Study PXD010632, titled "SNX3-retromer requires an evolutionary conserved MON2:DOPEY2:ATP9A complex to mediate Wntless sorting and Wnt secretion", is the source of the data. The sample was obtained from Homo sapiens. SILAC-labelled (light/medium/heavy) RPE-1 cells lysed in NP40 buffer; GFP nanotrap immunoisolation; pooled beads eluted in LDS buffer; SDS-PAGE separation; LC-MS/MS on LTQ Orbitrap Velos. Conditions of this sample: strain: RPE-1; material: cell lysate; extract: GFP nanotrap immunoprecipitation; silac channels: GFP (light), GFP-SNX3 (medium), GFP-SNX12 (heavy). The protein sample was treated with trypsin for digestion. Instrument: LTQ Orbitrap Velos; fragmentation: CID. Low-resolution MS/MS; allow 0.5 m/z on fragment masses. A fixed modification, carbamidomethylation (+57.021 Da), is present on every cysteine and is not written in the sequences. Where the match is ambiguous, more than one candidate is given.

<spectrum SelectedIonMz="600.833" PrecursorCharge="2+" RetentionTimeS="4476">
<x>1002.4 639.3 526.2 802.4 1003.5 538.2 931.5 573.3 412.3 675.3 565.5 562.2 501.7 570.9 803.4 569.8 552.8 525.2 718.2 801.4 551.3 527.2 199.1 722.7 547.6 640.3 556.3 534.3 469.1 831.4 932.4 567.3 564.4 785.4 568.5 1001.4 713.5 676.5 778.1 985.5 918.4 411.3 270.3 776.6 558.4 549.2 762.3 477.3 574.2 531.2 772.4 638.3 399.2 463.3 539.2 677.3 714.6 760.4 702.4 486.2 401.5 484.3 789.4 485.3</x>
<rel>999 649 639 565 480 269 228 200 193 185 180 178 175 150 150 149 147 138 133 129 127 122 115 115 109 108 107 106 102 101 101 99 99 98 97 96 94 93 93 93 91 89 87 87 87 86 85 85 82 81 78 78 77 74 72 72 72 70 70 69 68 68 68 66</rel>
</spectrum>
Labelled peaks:
412.3,y4
526.2,y5
639.3,y6
802.4,y7
401.5,y7++
931.5,y8
1002.4,y9
501.7,y9++
551.3,y10++
199.1,b2
399.2,b4
562.2,b5
675.3,b6
789.4,b7
785.4,y7-NH3
985.5,y9-NH3
772.4,b7-NH3
527.2,y5 isotope
640.3,y6 isotope
676.5,b6 isotope
803.4,y7 isotope
932.4,y8 isotope
1003.5,y9 isotope
ID: VVAEYLNGAVR[+10.0083] (prob. 0.99)
Mods: a heavy SILAC label on R11
Molecular formula: C47[13C]6H87N11[15N]4O16
Cleavages seen: 7 of 10
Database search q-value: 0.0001
Protein match: Large ribosomal subunit protein mL43 (MRPL43, Q8N983)
Protein positions: 75-85
Protein's organism: Homo sapiens
Residues whose order the peaks leave open: G8-R11